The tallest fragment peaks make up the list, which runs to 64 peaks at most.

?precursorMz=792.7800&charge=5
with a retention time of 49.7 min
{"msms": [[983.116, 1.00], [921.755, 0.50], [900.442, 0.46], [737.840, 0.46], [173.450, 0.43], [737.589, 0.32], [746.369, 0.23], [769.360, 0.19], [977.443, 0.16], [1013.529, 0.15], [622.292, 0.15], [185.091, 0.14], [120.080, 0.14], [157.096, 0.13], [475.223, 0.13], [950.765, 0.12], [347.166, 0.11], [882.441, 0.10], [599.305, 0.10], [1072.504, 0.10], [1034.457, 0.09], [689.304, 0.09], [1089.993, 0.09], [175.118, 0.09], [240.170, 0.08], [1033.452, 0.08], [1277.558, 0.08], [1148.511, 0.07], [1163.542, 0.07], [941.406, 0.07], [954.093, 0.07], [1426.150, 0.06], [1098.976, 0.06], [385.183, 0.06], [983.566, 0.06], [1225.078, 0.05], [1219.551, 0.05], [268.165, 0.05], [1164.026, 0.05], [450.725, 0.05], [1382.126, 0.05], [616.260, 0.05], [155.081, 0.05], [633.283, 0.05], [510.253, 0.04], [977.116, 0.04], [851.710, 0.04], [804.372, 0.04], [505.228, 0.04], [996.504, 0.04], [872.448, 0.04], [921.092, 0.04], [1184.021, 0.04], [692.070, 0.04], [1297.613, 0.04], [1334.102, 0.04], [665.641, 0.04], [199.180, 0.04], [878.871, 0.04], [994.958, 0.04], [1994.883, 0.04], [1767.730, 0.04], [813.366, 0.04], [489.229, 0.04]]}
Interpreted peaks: {"175.118": "y(1) +R", "347.166": "y(3) +GD", "475.223": "y(4) +Q", "622.292": "y(5) +F", "769.360": "y(6) +F", "385.183": "y(6)^2", "882.441": "y(7) +L", "1034.457": "y(18)^2", "1098.976": "y(19)^2 +E", "1148.511": "y(20)^2 +V", "1184.021": "y(21)^2 +A", "1219.551": "y(22)^2 +A", "813.366": "y(22)^3", "851.710": "y(23)^3 +D", "1382.126": "y(25)^2 +PL", "921.755": "y(25)^3", "950.765": "y(26)^3 +S", "983.116": "y(27)^3 +P", "599.305": "b(5)", "746.369": "b(6) +F", "900.442": "b(8) +PG", "1013.529": "b(9) +I", "996.504": "b(9)-17", "199.180": "a(2)", "872.448": "a(8)", "155.081": "internal PG", "157.096": "internal GV", "185.091": "internal PS", "268.165": "internal PGI", "510.253": "internal PSPLD", "120.080": "immonium F"}
Matches:
1. LLQDEFPGIPSPLDAAVECH(ox)RGECQAEGVLFFQGDR (prob. 65%)
Observed mass: 3958.864 Da

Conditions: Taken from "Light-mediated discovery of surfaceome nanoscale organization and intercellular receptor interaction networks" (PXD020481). The sample: organism: Homo sapiens; material: purified holo-transferrin coupled to thiorhodamine singlet oxygen generator; biocytin-hydrazide: none; method: nanoLC reversed phase C18, Orbitrap Fusion Lumos, data-dependent acquisition. The enzyme used for digestion was trypsin. Frag. method: HCD.